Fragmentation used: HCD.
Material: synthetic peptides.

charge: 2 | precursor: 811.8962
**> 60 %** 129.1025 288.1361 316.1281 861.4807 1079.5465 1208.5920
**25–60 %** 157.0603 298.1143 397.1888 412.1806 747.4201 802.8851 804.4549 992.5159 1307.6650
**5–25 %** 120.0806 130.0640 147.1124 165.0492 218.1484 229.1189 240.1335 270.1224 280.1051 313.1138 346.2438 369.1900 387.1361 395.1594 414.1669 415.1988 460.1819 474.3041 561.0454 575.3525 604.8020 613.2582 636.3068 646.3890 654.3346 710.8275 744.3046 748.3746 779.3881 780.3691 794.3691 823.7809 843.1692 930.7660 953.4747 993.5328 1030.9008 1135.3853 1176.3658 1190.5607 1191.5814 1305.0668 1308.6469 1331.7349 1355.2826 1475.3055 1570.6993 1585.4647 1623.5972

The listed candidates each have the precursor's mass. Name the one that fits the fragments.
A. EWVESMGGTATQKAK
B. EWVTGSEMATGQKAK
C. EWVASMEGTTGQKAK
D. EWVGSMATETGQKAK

EWVESMGGTATQKAK, listed as A.

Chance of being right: 99%
Identified fragments: {"129.1025": "y1-H2O", "147.1124": "y1", "218.1484": "y2", "229.1189": "int VE", "288.1361": "a2", "298.1143": "b2-H2O", "316.1281": "b2", "346.2438": "y3", "397.1888": "b3-H2O", "415.1988": "b3", "474.3041": "y4", "575.3525": "y5", "604.8020": "y12++", "613.2582": "b5-H2O", "646.3890": "y6", "654.3346": "y13++", "744.3046": "b6-H2O", "802.8851": "precursor-H2O++", "804.4549": "y8", "861.4807": "y9", "992.5159": "y10", "1079.5465": "y11", "1191.5814": "y12-NH3", "1208.5920": "y12", "1307.6650": "y13"}